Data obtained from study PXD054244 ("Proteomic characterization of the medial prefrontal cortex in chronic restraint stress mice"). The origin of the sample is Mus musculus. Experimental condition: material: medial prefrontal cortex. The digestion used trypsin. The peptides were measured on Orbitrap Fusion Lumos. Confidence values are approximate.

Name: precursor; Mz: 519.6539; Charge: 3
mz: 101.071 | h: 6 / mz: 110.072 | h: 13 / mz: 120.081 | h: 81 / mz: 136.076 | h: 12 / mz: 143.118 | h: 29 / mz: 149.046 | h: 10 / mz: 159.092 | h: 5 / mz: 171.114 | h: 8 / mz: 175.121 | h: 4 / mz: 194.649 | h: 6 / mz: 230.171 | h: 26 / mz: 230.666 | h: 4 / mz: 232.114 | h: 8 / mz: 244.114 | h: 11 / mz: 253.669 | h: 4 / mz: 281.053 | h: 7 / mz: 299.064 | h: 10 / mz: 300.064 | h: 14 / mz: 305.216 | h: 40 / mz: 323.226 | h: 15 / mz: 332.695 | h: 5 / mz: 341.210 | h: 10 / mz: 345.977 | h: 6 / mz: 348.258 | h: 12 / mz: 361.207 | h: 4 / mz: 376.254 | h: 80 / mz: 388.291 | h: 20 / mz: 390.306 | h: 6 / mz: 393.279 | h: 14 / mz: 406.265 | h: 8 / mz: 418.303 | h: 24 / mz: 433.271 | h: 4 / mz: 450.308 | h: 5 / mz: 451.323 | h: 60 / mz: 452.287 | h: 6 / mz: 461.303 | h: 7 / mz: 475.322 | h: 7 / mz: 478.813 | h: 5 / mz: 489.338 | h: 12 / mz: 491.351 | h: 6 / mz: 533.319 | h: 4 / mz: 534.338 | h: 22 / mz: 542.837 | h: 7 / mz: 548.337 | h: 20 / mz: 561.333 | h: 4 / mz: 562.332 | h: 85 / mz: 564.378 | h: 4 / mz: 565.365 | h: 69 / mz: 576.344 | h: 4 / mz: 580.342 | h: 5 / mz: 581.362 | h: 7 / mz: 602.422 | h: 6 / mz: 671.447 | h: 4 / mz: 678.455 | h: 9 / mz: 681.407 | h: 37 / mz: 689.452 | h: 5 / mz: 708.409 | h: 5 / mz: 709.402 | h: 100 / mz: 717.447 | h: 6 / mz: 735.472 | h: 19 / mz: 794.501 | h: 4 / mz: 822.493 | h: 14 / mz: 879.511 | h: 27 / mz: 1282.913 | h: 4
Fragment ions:
ion	m/z
y1	451.32
y2	565.37
y3	678.46
y4	735.47
b1	376.25
b2	562.33
b3	709.40
b4	822.49
b5	879.51
y2-NH3	548.34
a1	348.26
a2	534.34
a3	681.41
int LG-CO	143.12
int LG	171.11
immonium F	120.08
immonium W	159.09
intact tag	305.22
Rank 1: [TMTpro]-AWFLGLNK[TMTpro]
Confidence: 99%
Modified residues: a TMTpro tag on the N-terminus and a TMTpro tag on K8; Monoisotopic mass: 1555.9372 Da; Precursor error: +1.7 ppm; Matched intensity: 66%; Bonds covered: 7 of 7; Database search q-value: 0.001; Precursor neutral mass: 1555.940 Da; Order not shown by the fragments: none